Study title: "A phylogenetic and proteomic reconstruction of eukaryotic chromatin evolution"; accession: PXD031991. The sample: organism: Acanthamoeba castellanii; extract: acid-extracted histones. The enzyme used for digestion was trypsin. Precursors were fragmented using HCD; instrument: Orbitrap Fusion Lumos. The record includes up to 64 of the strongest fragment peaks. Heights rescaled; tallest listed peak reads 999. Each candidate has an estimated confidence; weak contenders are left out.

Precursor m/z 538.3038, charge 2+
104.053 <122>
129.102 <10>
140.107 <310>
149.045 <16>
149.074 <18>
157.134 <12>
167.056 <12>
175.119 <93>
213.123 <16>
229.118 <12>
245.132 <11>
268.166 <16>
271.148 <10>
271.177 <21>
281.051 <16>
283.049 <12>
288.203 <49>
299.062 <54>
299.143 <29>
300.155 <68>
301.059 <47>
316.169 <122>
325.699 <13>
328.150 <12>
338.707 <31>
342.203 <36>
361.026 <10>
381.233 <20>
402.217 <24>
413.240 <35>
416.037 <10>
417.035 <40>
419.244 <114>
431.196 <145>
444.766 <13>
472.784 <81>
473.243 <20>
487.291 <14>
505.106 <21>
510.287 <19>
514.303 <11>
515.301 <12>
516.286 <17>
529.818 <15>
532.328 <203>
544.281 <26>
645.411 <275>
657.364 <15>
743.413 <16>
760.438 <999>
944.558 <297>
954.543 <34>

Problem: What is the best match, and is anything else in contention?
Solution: {"MK[Propionyl]DILMLR": "90%"}

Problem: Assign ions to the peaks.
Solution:
mz,ion
104.053,Imm-M
175.119,y1
229.118,internal-DI
245.132,internal-LM
271.177,y2-NH3
288.203,y2
299.143,b2-NH3
300.155,internal-K[Propionyl]D
316.169,b2
342.203,internal-DIL
402.217,y3-NH3
413.240,internal-K[Propionyl]DI
419.244,y3
431.196,b3
472.784,y7²⁺
473.243,internal-DILM
515.301,y4-NH3
516.286,a4
532.328,y4
544.281,b4
645.411,y5
657.364,b5
743.413,y6-NH3
760.438,y6
944.558,y7